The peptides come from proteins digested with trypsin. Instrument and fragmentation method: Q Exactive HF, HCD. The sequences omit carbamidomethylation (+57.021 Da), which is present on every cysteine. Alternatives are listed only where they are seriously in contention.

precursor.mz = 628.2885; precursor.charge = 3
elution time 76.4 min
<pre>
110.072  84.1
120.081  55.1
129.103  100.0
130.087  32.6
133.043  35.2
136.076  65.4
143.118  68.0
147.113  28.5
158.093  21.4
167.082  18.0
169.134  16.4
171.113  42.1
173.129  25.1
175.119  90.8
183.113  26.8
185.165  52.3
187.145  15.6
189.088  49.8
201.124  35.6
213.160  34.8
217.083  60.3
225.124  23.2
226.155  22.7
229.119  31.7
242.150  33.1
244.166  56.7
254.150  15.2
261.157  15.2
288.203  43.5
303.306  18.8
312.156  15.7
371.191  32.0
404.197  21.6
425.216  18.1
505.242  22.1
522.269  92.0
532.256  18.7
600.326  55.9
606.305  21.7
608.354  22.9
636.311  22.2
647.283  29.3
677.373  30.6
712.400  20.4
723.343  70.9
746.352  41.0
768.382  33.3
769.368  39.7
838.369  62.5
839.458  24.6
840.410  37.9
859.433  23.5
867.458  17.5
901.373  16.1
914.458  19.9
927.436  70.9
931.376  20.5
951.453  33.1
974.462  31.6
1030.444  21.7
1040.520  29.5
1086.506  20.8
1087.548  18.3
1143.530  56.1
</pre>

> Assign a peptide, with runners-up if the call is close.
IQEMSDEVLDSNPYSR
Assignment confidence: 0.99
Close rivals: none

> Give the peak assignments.
136.076 [imm(Y)], 158.093 [y_1-NH3], 175.119 [y_1], 225.124 [b_2-NH3], 242.150 [b_2], 371.191 [b_3], 425.216 [y_3], 505.242 [y_4-NH3], 522.269 [y_4], 636.311 [y_5], 723.343 [y_6], 838.369 [y_7], 951.453 [y_8]

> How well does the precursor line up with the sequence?
The theoretical m/z is 628.2878, which gives an error of +1.2 ppm.